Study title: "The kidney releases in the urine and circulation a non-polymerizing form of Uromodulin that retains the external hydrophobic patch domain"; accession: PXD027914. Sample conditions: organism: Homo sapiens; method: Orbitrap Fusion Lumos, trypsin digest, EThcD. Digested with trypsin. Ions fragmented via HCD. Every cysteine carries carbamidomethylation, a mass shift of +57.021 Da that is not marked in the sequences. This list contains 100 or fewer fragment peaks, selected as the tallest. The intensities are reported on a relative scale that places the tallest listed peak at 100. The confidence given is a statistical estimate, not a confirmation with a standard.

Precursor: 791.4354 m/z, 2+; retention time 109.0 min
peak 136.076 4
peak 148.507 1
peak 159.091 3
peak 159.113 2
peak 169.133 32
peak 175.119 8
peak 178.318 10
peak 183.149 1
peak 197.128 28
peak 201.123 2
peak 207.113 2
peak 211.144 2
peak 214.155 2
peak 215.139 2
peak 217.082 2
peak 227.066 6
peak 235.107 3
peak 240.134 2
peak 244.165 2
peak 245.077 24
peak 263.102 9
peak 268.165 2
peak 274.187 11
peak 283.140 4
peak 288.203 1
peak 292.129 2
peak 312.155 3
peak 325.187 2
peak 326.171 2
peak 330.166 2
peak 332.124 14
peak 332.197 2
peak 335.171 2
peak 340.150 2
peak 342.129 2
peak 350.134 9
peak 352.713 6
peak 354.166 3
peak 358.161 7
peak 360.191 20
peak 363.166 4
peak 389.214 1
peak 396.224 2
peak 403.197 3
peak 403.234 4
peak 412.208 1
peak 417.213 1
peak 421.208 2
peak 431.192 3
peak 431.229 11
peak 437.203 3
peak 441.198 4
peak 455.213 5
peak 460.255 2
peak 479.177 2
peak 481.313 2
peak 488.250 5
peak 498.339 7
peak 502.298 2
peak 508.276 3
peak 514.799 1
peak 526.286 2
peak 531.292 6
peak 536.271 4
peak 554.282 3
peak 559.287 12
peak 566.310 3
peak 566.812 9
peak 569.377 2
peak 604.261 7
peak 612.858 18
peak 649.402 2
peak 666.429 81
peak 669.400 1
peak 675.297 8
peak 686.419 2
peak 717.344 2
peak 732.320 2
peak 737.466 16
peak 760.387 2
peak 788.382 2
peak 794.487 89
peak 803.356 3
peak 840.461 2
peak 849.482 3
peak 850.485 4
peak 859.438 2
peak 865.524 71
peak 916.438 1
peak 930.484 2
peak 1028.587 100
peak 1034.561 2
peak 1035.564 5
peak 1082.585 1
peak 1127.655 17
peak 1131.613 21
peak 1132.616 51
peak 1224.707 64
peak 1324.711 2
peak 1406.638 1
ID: EDIPVYAGAPAPLLR [99%]
Mods: none
Calculated mass: 1580.8562 Da
Error: +0.0 ppm
Share of listed intensity explained: 72%
Bonds covered: 12 of 14
Observed mass: 1580.856 Da
Peak identities: 136.076 (immonium Y); 169.133 (int. PV-CO); 175.119 (y1); 183.149 (int. IP-CO); 197.128 (int. PV); 207.113 (int. YA-CO); 211.144 (int. IP); 217.082 (a2); 227.066 (b2-H2O); 235.107 (int. YA); 240.134 (int. APA); 245.077 (b2); 288.203 (y2); 292.129 (int. YAG); 326.171 (int. DIP); 330.166 (a3); 340.150 (b3-H2O); 358.161 (b3); 360.191 (int. PVY); 363.166 (int. YAGA); 431.229 (int. PVYA); 437.203 (b4-H2O); 455.213 (b4); 481.313 (y4-NH3); 488.250 (int. PVYAG); 498.339 (y4); 514.799 (y10++); 526.286 (a5); 536.271 (b5-H2O); 554.282 (b5); 559.287 (int. PVYAGA); 569.377 (y5); 612.858 (y12++); 649.402 (y6-NH3); 666.429 (y6); 669.400 (y13++); 717.344 (b6); 737.466 (y7); 760.387 (a7); 788.382 (b7); 794.487 (y8); 865.524 (y9); 916.438 (b9); 1028.587 (y10); 1127.655 (y11); 1224.707 (y12)
Likely interfering peptide: FDSVPGQYALLDVR (2+, m/z 790.41): 263.102 (b2); 274.187 (y2); 350.134 (b3); 389.214 (y3); 502.298 (y4); 686.419 (y6); 849.482 (y7); 1034.561 (y9); 1131.613 (y10)